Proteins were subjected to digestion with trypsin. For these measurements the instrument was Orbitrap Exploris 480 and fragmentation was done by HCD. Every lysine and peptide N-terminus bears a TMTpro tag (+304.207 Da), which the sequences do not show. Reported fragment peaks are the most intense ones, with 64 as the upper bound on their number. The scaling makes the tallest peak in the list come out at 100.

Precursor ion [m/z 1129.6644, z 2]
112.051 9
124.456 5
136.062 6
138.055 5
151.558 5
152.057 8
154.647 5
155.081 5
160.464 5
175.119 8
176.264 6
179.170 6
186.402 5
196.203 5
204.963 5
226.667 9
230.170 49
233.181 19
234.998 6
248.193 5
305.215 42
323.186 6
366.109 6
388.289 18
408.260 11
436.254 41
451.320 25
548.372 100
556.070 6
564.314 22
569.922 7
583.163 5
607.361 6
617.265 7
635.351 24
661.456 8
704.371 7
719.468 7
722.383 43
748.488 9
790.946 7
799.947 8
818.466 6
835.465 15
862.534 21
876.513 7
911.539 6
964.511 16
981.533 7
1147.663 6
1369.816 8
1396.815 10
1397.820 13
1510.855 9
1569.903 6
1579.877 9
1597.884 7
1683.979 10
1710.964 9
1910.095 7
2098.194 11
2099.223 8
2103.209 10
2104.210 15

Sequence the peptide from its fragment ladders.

The precursor at m/z 1129.6644 with charge 2+ has a neutral mass of 2257.314 Da.

Beginning at water plus a proton (19.018), read the y ions from the C-terminus:
y1 451.320: +432.302 = K(+304.21)
y2 548.372: +97.052 = P
y3 661.456: +113.084 = L/I
y4 748.488: +87.032 = S
y ion 862.534: +114.046 = tentatively N, or G + G
How far from the last y ion to MH+? 1395.79 = a stretch that the mass alone does not identify

b ions, from the N-terminus, starting at a proton (1.007):
b1 436.254: +435.247 = M with the terminal +304.21
b2 564.314: +128.060 = Q
b3 635.351: +71.037 = A
b4 722.383: +87.032 = S
b5 835.465: +113.082 = L/I
b6 964.511: +129.046 = E
b7 1396.815: +432.304 = K(+304.21)
b ion 1510.855: +114.040 = tentatively N, or G + G
b ion 1597.884: +87.029 = S
b ion 1710.964: +113.080 = L/I
From: last b ion; to: whole peptide (MH+ - H2O); difference: 529.35 = a gap (could be K(+304.21) + P, in either order)

Combined: MQASLEK{114.040}SLPK. These steps give only the mass of each gap. I and L are not distinguished.

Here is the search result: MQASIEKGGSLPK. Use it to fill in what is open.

114.040 = GG (calculated 114.043)
Total: 2257.329 Da calculated, 2257.314 Da from the precursor.

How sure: 99%
Peak assignments: 305.215 [intact tag] | 408.260 [a1] | 436.254 [b1] | 451.320 [y1] | 548.372 [y2] | 564.314 [b2] | 607.361 [a3] | 635.351 [b3] | 661.456 [y3] | 704.371 [b4-H2O] | 722.383 [b4] | 748.488 [y4] | 835.465 [b5] | 862.534 [y6] | 964.511 [b6] | 1396.815 [b7] | 1397.820 [b7 13C] | 1510.855 [b9] | 1579.877 [b10-H2O] | 1597.884 [b10] | 1710.964 [b11]